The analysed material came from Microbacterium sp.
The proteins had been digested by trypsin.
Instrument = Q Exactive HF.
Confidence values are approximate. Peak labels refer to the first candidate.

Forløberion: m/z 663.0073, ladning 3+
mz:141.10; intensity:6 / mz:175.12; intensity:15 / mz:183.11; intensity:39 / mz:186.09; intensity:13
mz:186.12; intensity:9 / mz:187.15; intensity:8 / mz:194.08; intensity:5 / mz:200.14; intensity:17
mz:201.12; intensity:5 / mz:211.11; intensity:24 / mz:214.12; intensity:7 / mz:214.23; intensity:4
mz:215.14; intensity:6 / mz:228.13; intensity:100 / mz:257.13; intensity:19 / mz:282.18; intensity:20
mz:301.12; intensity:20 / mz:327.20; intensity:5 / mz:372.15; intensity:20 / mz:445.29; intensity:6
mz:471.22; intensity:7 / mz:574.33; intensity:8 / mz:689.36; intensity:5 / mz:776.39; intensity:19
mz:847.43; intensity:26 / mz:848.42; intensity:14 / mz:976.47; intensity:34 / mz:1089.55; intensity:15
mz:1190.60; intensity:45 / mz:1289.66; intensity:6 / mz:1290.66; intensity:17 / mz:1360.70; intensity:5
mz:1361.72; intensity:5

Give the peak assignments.
175.12 is y_1 +R; 445.29 is y_4 +KAA; 574.33 is y_5 +E; 689.36 is y_6 +D; 776.39 is y_7 +S; 847.43 is y_8 +A; 976.47 is y_9 +E; 1089.55 is y_10 +L; 1190.60 is y_11 +T; 1289.66 is y_12 +V; 1360.70 is y_13 +A; 228.13 is b_2 +LN; 327.20 is b_3 +V; 211.11 is b_2-NH3; 200.14 is a_2; 183.11 is int VT-H2O; 186.09 is int GQ; 186.12 is int NV-CO; 187.15 is int TL-CO; 201.12 is int VT; 214.12 is int NV; 215.14 is int TL; 257.13 is int GQA; 301.12 is int DGQ; 372.15 is int DGQA

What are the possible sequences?
LNVDGQAVTLEASDEKAAR
Match probability: 99%
Other possibilities: none found

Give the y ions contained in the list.
y1, y4, y5, y6, y7, y8, y9, y10, y11, y12 and y13.

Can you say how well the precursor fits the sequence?
Compared with the calculated m/z (663.0079), the error amounts to -0.9 ppm.

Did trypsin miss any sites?
No cut occurred after K16, so the count is 1.